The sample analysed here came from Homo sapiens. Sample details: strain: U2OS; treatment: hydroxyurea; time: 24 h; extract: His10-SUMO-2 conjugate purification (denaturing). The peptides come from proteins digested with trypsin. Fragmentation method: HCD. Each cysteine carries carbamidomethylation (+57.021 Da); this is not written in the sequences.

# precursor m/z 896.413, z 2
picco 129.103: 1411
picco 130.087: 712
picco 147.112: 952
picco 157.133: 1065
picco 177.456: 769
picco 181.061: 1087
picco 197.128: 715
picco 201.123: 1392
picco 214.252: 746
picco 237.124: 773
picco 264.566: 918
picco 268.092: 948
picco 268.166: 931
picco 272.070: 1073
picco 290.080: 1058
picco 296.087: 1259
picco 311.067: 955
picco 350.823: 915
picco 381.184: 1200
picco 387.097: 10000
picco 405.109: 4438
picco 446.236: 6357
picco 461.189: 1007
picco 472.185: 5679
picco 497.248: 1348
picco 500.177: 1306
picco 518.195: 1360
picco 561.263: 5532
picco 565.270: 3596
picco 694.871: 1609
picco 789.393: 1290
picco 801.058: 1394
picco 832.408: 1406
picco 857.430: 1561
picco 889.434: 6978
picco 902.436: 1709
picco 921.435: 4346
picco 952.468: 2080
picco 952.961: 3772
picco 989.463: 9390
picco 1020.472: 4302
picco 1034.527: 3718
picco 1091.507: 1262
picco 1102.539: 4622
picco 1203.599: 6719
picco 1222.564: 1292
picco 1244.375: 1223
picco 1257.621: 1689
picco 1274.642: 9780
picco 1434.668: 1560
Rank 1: ECDIATLSNNLN[Deamidated]NANK (prob. 95%)
Modified residues: deamidation on N12 | Chemical formula: C71H118N22O30S | Calculated mass: 1790.8105 Da | Share of listed intensity explained: 53% | From protein: E3 ubiquitin-protein ligase Topors (TOPORS, Q9NS56) | Residues: 965-980 | Protein's organism: Homo sapiens
Labelled peaks:
129.103  y1-H2O
130.087  y1-NH3
147.112  y1
201.123  int LS
272.070  b2-H2O
290.080  b2
387.097  b3-H2O
405.109  b3
446.236  y4
500.177  b4-H2O
518.195  b4
561.263  y5
902.436  y8
989.463  y9
1102.539  y10
1203.599  y11
1257.621  y12-NH3
1274.642  y12